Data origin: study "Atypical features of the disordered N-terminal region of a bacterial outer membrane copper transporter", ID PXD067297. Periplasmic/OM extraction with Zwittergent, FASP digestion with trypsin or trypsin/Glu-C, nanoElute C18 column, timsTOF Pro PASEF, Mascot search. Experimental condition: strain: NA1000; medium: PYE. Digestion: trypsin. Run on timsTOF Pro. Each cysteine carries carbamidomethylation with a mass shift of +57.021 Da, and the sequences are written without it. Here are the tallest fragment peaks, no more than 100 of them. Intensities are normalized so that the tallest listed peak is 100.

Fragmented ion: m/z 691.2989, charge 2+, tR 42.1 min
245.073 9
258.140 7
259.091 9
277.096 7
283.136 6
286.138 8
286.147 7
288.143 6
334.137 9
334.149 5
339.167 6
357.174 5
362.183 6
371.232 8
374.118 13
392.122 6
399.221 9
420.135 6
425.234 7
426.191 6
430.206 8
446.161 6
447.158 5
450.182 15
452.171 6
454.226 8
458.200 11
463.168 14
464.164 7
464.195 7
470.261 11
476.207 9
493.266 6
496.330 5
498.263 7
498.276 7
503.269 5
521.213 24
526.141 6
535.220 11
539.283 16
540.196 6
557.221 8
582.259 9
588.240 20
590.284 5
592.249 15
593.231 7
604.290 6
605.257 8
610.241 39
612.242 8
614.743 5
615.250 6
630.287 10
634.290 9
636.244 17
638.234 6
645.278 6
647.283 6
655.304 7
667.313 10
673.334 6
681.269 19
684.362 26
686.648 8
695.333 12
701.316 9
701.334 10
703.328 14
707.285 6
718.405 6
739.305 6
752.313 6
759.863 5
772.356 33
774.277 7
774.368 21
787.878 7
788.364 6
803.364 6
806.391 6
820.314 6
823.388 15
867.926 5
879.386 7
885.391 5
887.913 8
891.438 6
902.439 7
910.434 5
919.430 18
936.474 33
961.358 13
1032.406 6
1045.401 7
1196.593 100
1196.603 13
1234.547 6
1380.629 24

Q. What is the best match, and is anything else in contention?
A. DGLIACAAFADEE
Estimated confidence: secure

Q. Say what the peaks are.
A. 259.091 (y2-H2O) | 286.138 (b3) | 374.118 (y3-H2O) | 399.221 (b4) | 463.168 (y4) | 470.261 (b5) | 610.241 (y5) | 630.287 (b6) | 673.334 (a7) | 681.269 (y6) | 701.334 (b7) | 752.313 (y7) | 772.356 (b8) | 891.438 (a9) | 919.430 (b9) | 1234.547 (b12)

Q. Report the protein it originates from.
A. Probable transaldolase (tal, B8H6D3), residues 89 to 101.

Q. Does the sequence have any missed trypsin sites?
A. The peptide contains none.

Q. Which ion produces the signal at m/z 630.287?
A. The ion at m/z 630.287 is b6, corresponding to the first 6 residues (DGLIAC), charge 1+.

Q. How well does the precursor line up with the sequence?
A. We calculate m/z 691.3006, so the error is -2.5 ppm.